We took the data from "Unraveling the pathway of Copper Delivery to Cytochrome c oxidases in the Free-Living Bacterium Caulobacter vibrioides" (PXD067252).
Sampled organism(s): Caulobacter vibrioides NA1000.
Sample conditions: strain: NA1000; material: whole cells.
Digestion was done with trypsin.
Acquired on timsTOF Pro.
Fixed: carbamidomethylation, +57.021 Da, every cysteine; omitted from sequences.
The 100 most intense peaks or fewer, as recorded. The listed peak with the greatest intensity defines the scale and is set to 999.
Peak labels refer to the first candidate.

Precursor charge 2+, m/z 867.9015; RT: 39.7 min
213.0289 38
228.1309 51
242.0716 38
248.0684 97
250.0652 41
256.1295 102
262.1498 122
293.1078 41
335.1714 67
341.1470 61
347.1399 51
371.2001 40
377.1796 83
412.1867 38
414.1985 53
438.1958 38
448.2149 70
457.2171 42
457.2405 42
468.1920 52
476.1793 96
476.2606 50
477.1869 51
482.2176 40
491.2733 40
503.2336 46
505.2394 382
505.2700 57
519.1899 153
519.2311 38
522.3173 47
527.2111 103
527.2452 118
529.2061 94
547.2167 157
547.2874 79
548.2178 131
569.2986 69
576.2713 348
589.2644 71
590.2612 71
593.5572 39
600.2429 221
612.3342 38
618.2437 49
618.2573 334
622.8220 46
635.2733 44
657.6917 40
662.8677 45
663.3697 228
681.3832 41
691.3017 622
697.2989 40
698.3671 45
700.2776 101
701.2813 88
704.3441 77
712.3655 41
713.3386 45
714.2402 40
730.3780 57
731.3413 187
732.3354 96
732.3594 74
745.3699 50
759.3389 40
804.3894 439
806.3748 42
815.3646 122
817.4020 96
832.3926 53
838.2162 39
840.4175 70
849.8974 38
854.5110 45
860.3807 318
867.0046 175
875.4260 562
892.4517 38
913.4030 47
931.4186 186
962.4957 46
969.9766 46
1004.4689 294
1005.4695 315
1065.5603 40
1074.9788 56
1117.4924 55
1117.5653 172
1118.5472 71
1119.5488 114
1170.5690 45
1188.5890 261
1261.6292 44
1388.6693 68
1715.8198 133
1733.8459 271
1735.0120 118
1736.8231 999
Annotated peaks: b2+ 248.0684, y2+ 262.1498, b3+ 347.1399, y3+ 377.1796, y4+ 448.2149, b4+ 476.1793, b4+ 13C 477.1869, y5+ 505.2394, b5-H2O+ 529.2061, b5+ 547.2167, y6+ 576.2713, a6+ 590.2612, b6-H2O+ 600.2429, b6+ 618.2573, y7+ 691.3017, b7-H2O+ 713.3386, b7+ 731.3413, y8+ 804.3894, a8+ 832.3926, b8+ 860.3807, y9+ 875.4260, b9-H2O+ 913.4030, b9+ 931.4186, y10+ 1004.4689, y10+ 13C 1005.4695, y11+ 1117.5653, y12-H2O+ 1170.5690, y12+ 1188.5890, y14+ 1388.6693
Proposed peptide: SCVEAALEALDAGADSR
Probability: 0.99
Other possibilities: nothing close
Molecular formula: C69H115N21O29S
Share of listed intensity explained: 50%
Bonds covered: 14 of 16
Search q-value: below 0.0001
Species: Caulobacter vibrioides
Observed mass: 1733.788 Da
Residues whose order the peaks leave open: S1-C2, S16-R17